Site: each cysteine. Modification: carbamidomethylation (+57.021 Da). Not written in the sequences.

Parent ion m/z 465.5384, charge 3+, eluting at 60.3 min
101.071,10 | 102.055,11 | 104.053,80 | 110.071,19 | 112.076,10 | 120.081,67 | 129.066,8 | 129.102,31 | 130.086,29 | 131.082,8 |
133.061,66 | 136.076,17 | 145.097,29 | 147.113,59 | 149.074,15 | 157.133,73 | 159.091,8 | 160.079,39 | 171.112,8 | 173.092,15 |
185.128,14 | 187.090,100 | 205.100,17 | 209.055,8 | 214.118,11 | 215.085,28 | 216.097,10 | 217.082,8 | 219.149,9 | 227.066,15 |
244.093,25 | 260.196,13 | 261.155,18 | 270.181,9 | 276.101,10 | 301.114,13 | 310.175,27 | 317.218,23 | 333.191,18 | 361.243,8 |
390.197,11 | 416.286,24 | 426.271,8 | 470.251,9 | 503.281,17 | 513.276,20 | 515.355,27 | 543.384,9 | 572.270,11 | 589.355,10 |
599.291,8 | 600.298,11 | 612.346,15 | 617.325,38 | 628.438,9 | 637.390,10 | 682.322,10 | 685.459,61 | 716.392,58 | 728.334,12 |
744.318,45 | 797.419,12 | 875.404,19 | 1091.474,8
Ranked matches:
- MTASEFEEHWK - 99%
Mods: none
Calculated monoisotopic mass: 1393.5973 Da
Mass error: -2.8 ppm
Share of listed intensity explained: 29%
Identified fragments:
101.071,10 "?" | 102.055,11 "immonium E" | 104.053,80 "immonium M" | 110.071,19 "immonium H" | 112.076,10 "?" | 120.081,67 "immonium F" | 129.066,8 "?" | 129.102,31 "y1-H2O" | 130.086,29 "y1-NH3" | 131.082,8 "?" |
133.061,66 "?" | 136.076,17 "?" | 145.097,29 "?" | 147.113,59 "y1" | 149.074,15 "?" | 157.133,73 "?" | 159.091,8 "immonium W" | 160.079,39 "?" | 171.112,8 "?" | 173.092,15 "?" |
185.128,14 "?" | 187.090,100 "?" | 205.100,17 "a2" | 209.055,8 "?" | 214.118,11 "?" | 215.085,28 "b2-H2O" | 216.097,10 "?" | 217.082,8 "?" | 219.149,9 "?" | 227.066,15 "?" |
244.093,25 "?" | 260.196,13 "?" | 261.155,18 "?" | 270.181,9 "?" | 276.101,10 "?" | 301.114,13 "?" | 310.175,27 "?" | 317.218,23 "?" | 333.191,18 "y2" | 361.243,8 "?" |
390.197,11 "?" | 416.286,24 "?" | 426.271,8 "?" | 470.251,9 "y3" | 503.281,17 "?" | 513.276,20 "?" | 515.355,27 "?" | 543.384,9 "?" | 572.270,11 "?" | 589.355,10 "?" |
599.291,8 "y4" | 600.298,11 "?" | 612.346,15 "?" | 617.325,38 "?" | 628.438,9 "?" | 637.390,10 "?" | 682.322,10 "?" | 685.459,61 "?" | 716.392,58 "?" | 728.334,12 "y5" |
744.318,45 "?" | 797.419,12 "?" | 875.404,19 "y6" | 1091.474,8 "y8"
Probable co-eluting peptide: DQGIVVGIK [z=2] - b2 at 244.093, y2 at 260.196, b3 at 301.114, y3 at 317.218, y4 at 416.286, y5 at 515.355, y6 at 628.438, y7 at 685.459

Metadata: Species sampled: Dicentrarchus labrax. Recorded for this sample: material: liver; time: 85 days of feeding. Proteolysis was carried out with trypsin. The mass spectrometer was Q Exactive.